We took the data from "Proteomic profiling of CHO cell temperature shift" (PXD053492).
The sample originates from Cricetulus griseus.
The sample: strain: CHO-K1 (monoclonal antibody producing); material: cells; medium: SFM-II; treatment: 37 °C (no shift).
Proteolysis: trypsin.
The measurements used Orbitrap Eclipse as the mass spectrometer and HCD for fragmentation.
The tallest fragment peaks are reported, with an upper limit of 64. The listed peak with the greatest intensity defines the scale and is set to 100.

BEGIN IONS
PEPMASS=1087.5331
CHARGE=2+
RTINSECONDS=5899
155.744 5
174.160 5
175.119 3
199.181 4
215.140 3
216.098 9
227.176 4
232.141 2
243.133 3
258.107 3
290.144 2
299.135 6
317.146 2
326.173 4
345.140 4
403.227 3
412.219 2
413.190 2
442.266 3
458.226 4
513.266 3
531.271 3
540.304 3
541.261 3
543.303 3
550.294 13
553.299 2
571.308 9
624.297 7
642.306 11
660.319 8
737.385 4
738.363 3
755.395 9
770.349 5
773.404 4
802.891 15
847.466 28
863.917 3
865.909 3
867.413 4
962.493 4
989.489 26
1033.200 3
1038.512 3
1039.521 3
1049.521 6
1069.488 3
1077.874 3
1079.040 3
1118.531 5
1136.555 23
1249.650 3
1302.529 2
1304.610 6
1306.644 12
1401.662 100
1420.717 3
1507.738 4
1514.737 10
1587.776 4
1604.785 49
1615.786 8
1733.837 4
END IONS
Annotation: 175.119 is y1+; 232.141 is y2+; 989.489 is y9+; 1118.531 is y10+; 1304.610 is y11+; 1401.662 is y12+; 1514.737 is y13+; 1615.786 is y14+; 243.133 is b2+; 660.319 is b6+; 773.404 is b7+; 863.917 is y15-NH3++; 326.173 is b3-H2O+; 541.261 is b5-H2O+; 642.306 is b6-H2O+; 755.395 is b7-H2O+; 215.140 is a2+; 216.098 is int. SQ; 299.135 is int. TSQ-H2O; 317.146 is int. TSQ
Matches:
  ELTSQTLPWEPESTETLGR: 99%
Mods: none | Molecular formula: C94H148N24O35 | Calculated monoisotopic mass: 2173.0539 Da | Mass error: -1.0 ppm | Matched intensity: 45% | Backbone bonds with an ion: 9 of 18 | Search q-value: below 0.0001 | Stretches of unproven order: E1-L2, T3-Q5, P11-L17
Another precursor seems to contribute: LLSQEPSNGISSDPTVFLDR (2+, m/z 1088.04): 227.176 is b2+; 290.144 is y2+; 403.227 is y3+; 442.266 is b4+; 550.294 is y4+; 571.308 is b5+; 847.466 is y7+; 962.493 is y8+; 1049.521 is y9+; 1136.555 is y10+; 1507.738 is y14+; 1604.785 is y15+; 1733.837 is y16+